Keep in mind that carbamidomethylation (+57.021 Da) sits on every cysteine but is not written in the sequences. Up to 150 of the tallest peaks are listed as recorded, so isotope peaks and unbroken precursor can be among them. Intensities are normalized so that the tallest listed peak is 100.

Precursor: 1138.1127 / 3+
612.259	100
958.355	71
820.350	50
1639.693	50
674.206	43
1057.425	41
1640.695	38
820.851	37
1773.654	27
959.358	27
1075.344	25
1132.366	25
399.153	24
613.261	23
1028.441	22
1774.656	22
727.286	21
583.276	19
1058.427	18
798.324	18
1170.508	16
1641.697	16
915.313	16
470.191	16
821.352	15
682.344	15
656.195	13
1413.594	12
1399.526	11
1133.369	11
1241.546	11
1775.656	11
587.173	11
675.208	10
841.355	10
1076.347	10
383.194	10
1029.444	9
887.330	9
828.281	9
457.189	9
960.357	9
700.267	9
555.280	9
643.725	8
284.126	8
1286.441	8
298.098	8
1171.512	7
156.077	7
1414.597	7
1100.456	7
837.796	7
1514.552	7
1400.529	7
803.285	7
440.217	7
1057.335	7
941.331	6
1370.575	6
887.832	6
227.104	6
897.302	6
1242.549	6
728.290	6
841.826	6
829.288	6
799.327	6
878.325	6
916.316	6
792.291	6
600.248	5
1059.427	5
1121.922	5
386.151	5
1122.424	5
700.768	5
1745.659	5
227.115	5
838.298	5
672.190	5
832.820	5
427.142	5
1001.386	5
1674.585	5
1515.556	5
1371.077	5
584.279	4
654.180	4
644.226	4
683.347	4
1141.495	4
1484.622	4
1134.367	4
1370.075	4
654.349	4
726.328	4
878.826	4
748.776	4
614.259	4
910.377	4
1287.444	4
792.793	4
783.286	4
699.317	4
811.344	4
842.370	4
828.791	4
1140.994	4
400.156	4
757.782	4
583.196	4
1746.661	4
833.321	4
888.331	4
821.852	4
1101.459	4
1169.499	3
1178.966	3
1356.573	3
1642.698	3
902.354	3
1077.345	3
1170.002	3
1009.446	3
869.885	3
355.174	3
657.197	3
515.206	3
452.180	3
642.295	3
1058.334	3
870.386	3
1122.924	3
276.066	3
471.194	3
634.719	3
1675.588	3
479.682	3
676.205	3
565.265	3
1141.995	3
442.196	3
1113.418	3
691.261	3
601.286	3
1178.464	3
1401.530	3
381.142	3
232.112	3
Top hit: HCECSPGSCGPGLDCVPEGDALVCADPCQAH
Confidence: 0.99
Other contenders: none
PTMs: only the fixed ones; Mass error: +0.6 ppm; Bond coverage: 26 of 30; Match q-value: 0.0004; Specificity: one end was not made by the enzyme
Fragment matches:
612.259,y5+
958.355,y8+
820.350,y15++
1639.693,y15+
674.206,b5+
1057.425,y9+
1640.695,y15+ iso1
820.851,y15++ iso1
1773.654,b16+
959.358,y8+ iso1
1075.344,b9+
1132.366,b10+
399.153,internal-PEGD
613.261,y5+ iso1
1774.656,b16+ iso1
727.286,y6+
583.276,internal-PEGDAL
1058.427,y9+ iso1
798.324,y7+
1170.508,y10+
1641.697,y15+ iso2
915.313,b8+
470.191,internal-PEGDA
821.352,y15++ iso2
656.195,b5-H2O+
1413.594,y13+
1399.526,b13+
1133.369,b10+ iso1
1241.546,y11+
1775.656,b16+ iso2
587.173,b4+
675.208,b5+ iso1
1076.347,b9+ iso1
383.194,internal-PGLD
887.330,b16++
828.281,b7+
457.189,internal-PCQA
960.357,y8+ iso2
700.267,b13++
643.725,b12++
284.126,internal-PEG
1286.441,b12+
298.098,b2+
1171.512,y10+ iso1
156.077,y1+
1414.597,y13+ iso1
837.796,b15++
1514.552,b14+
1400.529,b13+ iso1
1057.335,b9-H2O+
941.331,y8-NH3+
1370.575,y26++ iso1
887.832,b16++ iso1
227.104,internal-PE
897.302,b8-H2O+
1242.549,y11+ iso1
728.290,y6+ iso1
829.288,b7+ iso1
799.327,y7+ iso1
878.325,b16-H2O++
916.316,b8+ iso1
1059.427,y9+ iso2
1121.922,b21++
386.151,internal-PCQ
1122.424,b21++ iso1
700.768,b13++ iso1
1745.659,a16+
227.115,y2+
838.298,b15++ iso1
427.142,b3+
1674.585,b15+
1515.556,b14+ iso1
1371.077,y26++ iso2
584.279,internal-PEGDAL iso1
644.226,b12++ iso1
1141.495,y21++ iso1
1134.367,b10+ iso2
1370.075,y26++
878.826,b16-H2O++ iso1
748.776,b14-H2O++
614.259,y5+ iso2
1287.444,b12+ iso1
811.344,y15-H2O++
1140.994,y21++
400.156,internal-PEGD iso1
757.782,b14++
1746.661,a16+ iso1
888.331,b16++ iso2
821.852,y15++ iso3
1169.499,y22++
1178.966,b22++ iso1
1356.573,y12+
1642.698,y15+ iso3
1077.345,b9+ iso2
1170.002,y22++ iso1
869.885,y16++
355.174,y3+
657.197,b5-H2O+ iso1
515.206,y4+
642.295,internal-PGLDCV
1058.334,b9-H2O+ iso1
870.386,y16++ iso1
1122.924,b21++ iso2
276.066,internal-DC
471.194,internal-PEGDA iso1
634.719,b12-H2O++
1675.588,b15+ iso1
479.682,y8++
1141.995,y21++ iso2
691.261,b13-H2O++
1178.464,b22++
1401.530,b13+ iso2

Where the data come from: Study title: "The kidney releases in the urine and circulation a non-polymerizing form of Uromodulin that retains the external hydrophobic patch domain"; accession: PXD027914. The material is from Homo sapiens. Digestion protease: chymotrypsin. Dissociation method: HCD.